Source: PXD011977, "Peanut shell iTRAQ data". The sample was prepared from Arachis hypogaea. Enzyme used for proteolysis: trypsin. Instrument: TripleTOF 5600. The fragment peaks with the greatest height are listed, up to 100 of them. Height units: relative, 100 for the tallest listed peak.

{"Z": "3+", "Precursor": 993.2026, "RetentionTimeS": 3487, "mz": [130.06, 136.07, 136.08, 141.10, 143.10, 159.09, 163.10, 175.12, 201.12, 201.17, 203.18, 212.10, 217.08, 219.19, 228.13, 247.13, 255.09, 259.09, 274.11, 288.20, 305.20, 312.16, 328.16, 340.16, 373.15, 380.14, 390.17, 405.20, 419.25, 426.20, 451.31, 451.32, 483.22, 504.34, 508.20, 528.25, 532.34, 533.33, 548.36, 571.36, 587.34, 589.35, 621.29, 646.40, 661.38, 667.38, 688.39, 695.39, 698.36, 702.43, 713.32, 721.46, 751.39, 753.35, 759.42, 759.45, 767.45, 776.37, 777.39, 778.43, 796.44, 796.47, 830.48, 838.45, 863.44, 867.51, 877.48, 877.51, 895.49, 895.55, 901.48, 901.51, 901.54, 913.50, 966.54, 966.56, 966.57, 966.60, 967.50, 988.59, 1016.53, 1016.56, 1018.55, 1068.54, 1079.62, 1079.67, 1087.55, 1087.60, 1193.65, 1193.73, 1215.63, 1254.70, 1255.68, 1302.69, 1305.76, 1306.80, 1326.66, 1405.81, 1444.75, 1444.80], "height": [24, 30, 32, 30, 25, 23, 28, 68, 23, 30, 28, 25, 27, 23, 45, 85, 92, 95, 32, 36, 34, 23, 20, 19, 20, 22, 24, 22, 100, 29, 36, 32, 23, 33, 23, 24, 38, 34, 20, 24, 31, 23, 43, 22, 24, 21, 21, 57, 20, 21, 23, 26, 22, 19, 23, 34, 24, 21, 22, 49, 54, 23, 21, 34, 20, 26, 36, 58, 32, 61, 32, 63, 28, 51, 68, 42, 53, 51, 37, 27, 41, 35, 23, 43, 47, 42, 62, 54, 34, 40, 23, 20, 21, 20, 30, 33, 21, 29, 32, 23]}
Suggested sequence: (itraq8)-NLYTVAINLVQTQQADAAATAEVLR [0.99]
Modifications: an iTRAQ 8-plex tag on the N-terminus
Calculated mass: 2976.6187 Da
Precursor error: -11.0 ppm
Stretches of unproven order: V5-A6, N8-V10, T12-Q13, A21-V23
Identified fragments: 136.08 is Imm-Y; 175.12 is y1; 288.20 is y2; 328.16 is QQA internal; 419.25 is b1; 504.34 is a2; 532.34 is b2; 587.34 is y5; 688.39 is y6; 695.39 is b3; 759.42 is y7; 778.43 is b4-H2O; 796.44 is b4; 830.48 is y8; 877.51 is b5-H2O; 901.51 is y9; 966.56 is b6; 1016.53 is y10; 1079.62 is b7; 1087.60 is y11; 1215.63 is y12; 1326.66 is y13-NH3; 1405.81 is b10; 1444.75 is y14